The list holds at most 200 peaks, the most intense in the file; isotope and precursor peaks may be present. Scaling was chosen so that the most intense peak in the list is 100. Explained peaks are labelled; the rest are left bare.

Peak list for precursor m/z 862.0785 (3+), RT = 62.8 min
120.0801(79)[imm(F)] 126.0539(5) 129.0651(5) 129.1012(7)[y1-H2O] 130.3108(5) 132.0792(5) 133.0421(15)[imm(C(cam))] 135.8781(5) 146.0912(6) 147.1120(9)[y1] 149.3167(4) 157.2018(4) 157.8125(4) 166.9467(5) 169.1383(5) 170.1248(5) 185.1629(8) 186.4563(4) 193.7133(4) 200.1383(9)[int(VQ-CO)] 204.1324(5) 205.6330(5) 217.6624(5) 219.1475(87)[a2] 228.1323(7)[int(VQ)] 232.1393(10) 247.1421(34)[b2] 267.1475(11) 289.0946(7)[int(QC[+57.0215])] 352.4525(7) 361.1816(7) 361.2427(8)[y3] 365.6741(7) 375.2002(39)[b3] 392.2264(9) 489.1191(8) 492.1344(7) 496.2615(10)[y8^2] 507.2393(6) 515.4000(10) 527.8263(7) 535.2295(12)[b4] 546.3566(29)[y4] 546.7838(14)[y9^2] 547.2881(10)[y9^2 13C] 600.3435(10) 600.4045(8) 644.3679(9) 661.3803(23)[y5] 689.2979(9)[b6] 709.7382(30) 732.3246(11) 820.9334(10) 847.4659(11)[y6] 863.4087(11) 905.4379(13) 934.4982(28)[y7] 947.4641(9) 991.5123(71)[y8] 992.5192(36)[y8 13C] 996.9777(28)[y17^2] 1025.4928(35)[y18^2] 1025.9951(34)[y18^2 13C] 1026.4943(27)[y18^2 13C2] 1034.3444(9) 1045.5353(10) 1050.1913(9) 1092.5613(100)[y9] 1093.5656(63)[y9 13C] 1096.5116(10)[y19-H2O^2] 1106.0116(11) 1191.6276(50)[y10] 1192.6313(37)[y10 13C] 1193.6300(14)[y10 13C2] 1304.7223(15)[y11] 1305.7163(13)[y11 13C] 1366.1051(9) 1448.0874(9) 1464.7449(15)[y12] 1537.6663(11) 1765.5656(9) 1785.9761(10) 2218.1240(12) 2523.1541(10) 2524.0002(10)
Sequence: FVQC[+57.0215]GPSNTEC[+57.0215]IVTGSWDK[+57.0215]TIK
ID confidence: probable
Other contenders: n/a
PTMs: carbamidomethylation on C4, carbamidomethylation on C11 and carbamidomethylation on K19
Chemical formula: C111H174N30O37S2
Calculated monoisotopic mass: 2583.2098 Da
Intensity explained: 71%
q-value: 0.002
Source protein: mRNA export factor GLE2 (GLE2, P40066)
Protein positions: 129-150
Species: Saccharomyces cerevisiae
Order taken from the database: F1-V2, S7-E10, T20-I21

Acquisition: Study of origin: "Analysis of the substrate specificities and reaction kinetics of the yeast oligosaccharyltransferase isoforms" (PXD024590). The sample analysed here came from Saccharomyces cerevisiae. Experimental condition: strain: BY4742 derivative; material: purified oligosaccharyltransferase complex; genotype: OST3 complex only (ost6 deletion, OST3 overexpression, OST4-1D4 tag); extract: tryptic peptides, EndoH deglycosylated. Digestion enzyme: trypsin. Measured on Q Exactive (HCD).